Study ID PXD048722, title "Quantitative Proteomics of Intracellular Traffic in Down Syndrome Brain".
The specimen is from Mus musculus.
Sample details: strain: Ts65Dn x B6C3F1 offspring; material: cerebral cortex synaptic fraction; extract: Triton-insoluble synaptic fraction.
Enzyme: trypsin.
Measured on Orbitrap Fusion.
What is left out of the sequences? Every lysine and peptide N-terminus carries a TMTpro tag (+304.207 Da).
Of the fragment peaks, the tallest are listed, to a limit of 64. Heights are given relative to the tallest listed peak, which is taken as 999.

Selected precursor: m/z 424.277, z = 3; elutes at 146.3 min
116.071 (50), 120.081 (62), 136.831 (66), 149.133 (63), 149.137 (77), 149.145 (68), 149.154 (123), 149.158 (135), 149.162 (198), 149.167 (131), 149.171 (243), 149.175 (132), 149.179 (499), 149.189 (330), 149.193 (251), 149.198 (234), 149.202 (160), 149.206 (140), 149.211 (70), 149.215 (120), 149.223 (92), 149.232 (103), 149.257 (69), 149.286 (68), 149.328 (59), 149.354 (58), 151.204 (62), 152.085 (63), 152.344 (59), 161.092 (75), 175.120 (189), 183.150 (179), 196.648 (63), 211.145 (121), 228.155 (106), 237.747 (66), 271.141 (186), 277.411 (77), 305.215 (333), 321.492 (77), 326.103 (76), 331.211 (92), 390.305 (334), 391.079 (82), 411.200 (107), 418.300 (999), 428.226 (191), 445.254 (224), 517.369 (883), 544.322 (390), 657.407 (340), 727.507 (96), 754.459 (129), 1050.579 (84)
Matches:
* LVPLVNGVR (confidence 99%)
PTMs: only the fixed ones; Elemental formula: C52[13C]7H104N14[15N]2O14; Matched intensity: 50%; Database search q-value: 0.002; Protein match: Monofunctional C1-tetrahydrofolate synthase, mitochondrial (Mthfd1l, Q3V3R1); Protein positions: 521-529; Species: Mus musculus; Observed mass: 1269.809 Da; Order taken from the database: G7-V8
Annotated peaks:
175.120	y1
331.211	y3
445.254	y4
544.322	y5
657.407	y6
754.459	y7
418.300	b1
517.369	b2
727.507	b4
428.226	y4-NH3
390.305	a1
183.150	internal-PL-CO
211.145	internal-PL
271.141	internal-VNG
305.215	intact tag